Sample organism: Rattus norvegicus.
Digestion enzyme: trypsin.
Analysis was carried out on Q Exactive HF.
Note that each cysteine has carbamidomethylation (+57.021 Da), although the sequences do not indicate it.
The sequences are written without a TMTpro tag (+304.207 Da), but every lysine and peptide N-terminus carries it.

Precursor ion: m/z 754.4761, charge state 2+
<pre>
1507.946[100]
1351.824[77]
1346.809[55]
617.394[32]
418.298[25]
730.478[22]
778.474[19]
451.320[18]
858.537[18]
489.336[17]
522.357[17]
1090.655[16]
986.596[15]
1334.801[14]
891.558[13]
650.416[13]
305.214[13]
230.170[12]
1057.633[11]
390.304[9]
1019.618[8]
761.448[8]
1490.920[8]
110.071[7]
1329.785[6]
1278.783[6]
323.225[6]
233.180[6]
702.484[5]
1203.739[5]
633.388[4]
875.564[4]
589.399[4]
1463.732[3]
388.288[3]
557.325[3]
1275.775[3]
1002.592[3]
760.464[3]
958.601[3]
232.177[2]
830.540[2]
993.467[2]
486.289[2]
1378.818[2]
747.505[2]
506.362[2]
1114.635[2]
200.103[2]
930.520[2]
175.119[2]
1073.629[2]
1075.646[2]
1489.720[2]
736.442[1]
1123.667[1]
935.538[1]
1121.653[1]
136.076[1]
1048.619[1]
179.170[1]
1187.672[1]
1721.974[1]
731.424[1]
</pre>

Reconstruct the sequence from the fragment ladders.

Taking the precursor at m/z 754.4761 with its charge of 2+, we get a neutral mass of 1506.938 Da.

We read the y series from the C-terminus, starting from water plus a proton (19.018):
y1 451.320: +432.302 = K(+304.21)
y2 522.357: +71.037 = A
y3 650.416: +128.059 = Q
y4 778.474: +128.058 = Q
y5 891.558: +113.084 = L/I
y6 1019.618: +128.060 = Q
y7 1090.655: +71.037 = A
MH+ - last y ion: 417.29 = L/I with the terminal +304.21

From the N-terminus, the b series, with one proton (1.007) as its origin:
b1 418.298: +417.291 = L/I with the terminal +304.21
b2 489.336: +71.038 = A
b3 617.394: +128.058 = Q
b4 730.478: +113.084 = L/I
b5 858.537: +128.059 = Q
b6 986.596: +128.059 = Q
b7 1057.633: +71.037 = A
Last b ion to whole peptide (MH+, less water): 432.30 = K(+304.21)

Record: peptide LAQIQQAK, matched; mass 1506.938 Da, calculated. Caveat: nothing in these steps tells L from I.

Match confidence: 99%
Labelled peaks: precursor = 1507.946, b3 = 617.394, b1 = 418.298, b4 = 730.478, y4 = 778.474, y1 = 451.320, b5 = 858.537, b2 = 489.336, y2 = 522.357, y7 = 1090.655, b6 = 986.596, y5 = 891.558, y3 = 650.416, tag ion = 305.214, b7 = 1057.633, a1 = 390.304, y6 = 1019.618, y4-NH3 = 761.448, a4 = 702.484, y3-NH3 = 633.388, a3 = 589.399, y6-NH3 = 1002.592, y4-H2O = 760.464, a6 = 958.601, a5 = 830.540, int AQ = 200.103, y7-NH3 = 1073.629